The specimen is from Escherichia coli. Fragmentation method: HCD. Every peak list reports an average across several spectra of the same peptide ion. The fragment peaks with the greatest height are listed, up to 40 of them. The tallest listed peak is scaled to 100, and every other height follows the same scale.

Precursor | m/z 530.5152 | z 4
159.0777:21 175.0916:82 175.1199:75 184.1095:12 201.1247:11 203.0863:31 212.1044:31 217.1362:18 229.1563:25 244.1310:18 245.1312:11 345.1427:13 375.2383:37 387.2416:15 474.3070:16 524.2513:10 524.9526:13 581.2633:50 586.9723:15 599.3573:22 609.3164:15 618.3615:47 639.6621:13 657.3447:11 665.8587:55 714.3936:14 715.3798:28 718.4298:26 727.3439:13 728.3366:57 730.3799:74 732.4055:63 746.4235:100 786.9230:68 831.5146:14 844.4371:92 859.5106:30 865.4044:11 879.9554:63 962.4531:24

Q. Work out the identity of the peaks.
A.
m/z 175.1199: y1
m/z 524.2513: y4
m/z 728.3366: y6
m/z 865.4044: y7
m/z 962.4531: y8
m/z 609.3164: y10^2
m/z 665.8587: y11^2
m/z 730.3799: y12^2
m/z 786.9230: y13^2
m/z 524.9526: y13^3
m/z 844.4371: y14^2
m/z 639.6621: y17^3
m/z 203.0863: b2
m/z 657.3447: y11-NH3^2
m/z 175.0916: a2
m/z 159.0777: GT internal
m/z 345.1427: GTAD internal

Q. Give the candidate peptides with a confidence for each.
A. MAGTADIEIRVPHFGYADR (99%)